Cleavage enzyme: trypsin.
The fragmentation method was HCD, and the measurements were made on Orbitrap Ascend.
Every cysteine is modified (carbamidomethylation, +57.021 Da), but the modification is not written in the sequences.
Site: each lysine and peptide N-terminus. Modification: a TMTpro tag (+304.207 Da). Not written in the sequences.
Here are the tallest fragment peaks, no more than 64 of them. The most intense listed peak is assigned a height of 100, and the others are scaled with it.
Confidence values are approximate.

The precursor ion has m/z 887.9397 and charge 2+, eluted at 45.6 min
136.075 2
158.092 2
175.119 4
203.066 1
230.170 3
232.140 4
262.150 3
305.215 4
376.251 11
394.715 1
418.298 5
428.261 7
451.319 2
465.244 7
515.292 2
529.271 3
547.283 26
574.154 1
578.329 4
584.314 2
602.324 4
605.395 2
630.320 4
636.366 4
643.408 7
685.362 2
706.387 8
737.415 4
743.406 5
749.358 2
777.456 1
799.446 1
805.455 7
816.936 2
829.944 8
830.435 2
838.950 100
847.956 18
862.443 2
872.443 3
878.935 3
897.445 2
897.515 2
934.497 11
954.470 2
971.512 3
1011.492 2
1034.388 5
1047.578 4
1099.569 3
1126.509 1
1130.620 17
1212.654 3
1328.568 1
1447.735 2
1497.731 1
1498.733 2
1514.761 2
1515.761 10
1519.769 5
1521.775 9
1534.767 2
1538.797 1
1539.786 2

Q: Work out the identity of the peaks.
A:
  175.119 y_1
  262.150 y_2
  547.283 y_5
  465.244 b_1
  578.329 b_2
  706.387 b_3
  805.455 b_4
  934.497 b_5
  1047.578 b_6
  158.092 y_1-NH3
  529.271 y_5-H2O
  630.320 y_6-H3PO4
  743.406 y_7-H3PO4
  872.443 y_8-H3PO4
  971.512 y_9-H3PO4
  1099.569 y_10-H3PO4
  1212.654 y_11-H3PO4
  1130.620 b_7-H3PO4
  777.456 a_4
  838.950 p-H3PO4^2+
  878.935 p-H2O^2+
  305.215 intact tag

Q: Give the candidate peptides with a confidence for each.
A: CIQVEIT[+79.9663]PTSSR
Assignment confidence: high